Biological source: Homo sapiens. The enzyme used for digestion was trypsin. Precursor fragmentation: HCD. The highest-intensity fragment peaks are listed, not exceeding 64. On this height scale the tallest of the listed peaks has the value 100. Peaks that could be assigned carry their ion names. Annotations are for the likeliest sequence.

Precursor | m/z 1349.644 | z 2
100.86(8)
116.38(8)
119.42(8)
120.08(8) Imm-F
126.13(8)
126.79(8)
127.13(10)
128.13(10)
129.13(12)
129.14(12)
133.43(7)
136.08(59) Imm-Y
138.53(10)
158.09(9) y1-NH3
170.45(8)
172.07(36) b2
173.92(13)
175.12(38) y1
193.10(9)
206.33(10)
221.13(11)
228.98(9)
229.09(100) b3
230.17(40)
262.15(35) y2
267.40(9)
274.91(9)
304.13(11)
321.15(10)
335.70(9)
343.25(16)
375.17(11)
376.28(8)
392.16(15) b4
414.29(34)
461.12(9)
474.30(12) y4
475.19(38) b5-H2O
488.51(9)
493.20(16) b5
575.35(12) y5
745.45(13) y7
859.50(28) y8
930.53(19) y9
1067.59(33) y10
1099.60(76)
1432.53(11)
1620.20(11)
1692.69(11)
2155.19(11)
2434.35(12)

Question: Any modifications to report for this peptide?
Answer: Yes, the peptide carries carbamylation on the N-terminus.

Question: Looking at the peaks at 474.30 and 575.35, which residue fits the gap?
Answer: Subtraction gives 101.05, which matches the residue mass of threonine (T) (101.05).

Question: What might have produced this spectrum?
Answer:
- (carb)-GAGYTFGQDISETFNHANGLTLVSR, very high

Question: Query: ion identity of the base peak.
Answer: The peak at m/z 229.09 is the ion b3, which here means the first 3 residues (GAG), charge 1+.

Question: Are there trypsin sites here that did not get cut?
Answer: There are none.